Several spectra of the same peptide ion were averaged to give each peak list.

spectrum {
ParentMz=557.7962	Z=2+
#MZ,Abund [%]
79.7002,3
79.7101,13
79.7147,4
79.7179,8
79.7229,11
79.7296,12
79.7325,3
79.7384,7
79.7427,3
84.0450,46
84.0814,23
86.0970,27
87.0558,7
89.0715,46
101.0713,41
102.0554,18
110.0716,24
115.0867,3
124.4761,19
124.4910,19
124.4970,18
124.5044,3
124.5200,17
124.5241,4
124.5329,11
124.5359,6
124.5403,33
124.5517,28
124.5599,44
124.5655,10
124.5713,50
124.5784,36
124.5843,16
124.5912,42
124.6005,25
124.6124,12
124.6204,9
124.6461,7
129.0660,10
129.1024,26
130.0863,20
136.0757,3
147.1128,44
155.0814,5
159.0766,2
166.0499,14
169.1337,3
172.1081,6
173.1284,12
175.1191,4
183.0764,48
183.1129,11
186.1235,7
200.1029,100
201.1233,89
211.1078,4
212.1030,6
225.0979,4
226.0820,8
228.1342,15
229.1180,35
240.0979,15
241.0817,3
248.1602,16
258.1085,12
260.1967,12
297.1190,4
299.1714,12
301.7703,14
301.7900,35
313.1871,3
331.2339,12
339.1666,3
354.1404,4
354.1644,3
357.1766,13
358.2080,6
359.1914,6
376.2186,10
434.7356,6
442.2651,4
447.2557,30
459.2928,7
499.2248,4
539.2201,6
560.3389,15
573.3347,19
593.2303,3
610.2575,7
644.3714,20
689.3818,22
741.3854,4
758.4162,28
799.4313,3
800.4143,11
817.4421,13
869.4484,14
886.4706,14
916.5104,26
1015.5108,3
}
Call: VEQNANQALK
Reliability: 99%
PTMs: none
Calculated monoisotopic mass: 1113.5778 Da
Share of listed intensity explained: 33%
Backbone bonds with an ion: 9 of 9
Protein: High-affinity branched-chain amino acid transport ATP-binding protein LivF (livF, P22731)
Residues: 193-202
Taxon: Escherichia coli
Residues whose order the peaks leave open: none
Fragment assignments:
84.0450 → imm(E-H2O)
84.0814 → imm(K-NH3)
86.0970 → imm(L/I)
87.0558 → imm(N)
101.0713 → imm(Q)
102.0554 → imm(E)
129.1024 → y1-H2O
130.0863 → y1-NH3
147.1128 → y1
201.1233 → a2
211.1078 → b2-H2O
229.1180 → b2
260.1967 → y2
313.1871 → int. QAL
331.2339 → y3
339.1666 → b3-H2O
357.1766 → b3
442.2651 → y4-NH3
459.2928 → y4
573.3347 → y5
644.3714 → y6
741.3854 → y7-NH3
758.4162 → y7
869.4484 → y8-NH3
886.4706 → y8
1015.5108 → y9

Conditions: This sample is of Escherichia coli origin. Precursor fragmentation: HCD.